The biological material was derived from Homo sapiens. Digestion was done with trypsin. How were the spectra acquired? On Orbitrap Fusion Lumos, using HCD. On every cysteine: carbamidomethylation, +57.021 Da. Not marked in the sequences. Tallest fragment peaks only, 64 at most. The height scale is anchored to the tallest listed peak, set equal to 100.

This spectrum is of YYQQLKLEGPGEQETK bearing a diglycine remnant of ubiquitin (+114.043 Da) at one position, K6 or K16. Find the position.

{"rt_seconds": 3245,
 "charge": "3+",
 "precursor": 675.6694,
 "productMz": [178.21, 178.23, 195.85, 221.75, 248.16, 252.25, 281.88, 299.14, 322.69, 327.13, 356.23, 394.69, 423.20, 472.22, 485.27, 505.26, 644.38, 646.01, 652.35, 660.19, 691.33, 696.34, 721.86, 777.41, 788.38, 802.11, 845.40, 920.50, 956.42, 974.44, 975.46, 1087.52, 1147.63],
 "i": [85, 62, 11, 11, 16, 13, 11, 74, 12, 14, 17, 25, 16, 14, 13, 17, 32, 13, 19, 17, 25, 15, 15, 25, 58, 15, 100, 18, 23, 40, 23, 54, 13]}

YYQQLK(gg)LEGPGEQETK, with K6 as the site. The observation of y7 at 788.38, y8 at 845.40 and y10 at 1087.52 is consistent with K6 and inconsistent with K16.

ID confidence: 0.99
Peak labels: 248.16 is y2, 299.14 is a2, 327.13 is b2, 356.23 is int(LK(gg)), 394.69 is y7++, 423.20 is y8++, 485.27 is int(K(gg)LE), 505.26 is y4, 691.33 is y6, 696.34 is b5, 777.41 is y13-NH3++, 788.38 is y7, 845.40 is y8, 956.42 is y9-H2O, 974.44 is y9, 1087.52 is y10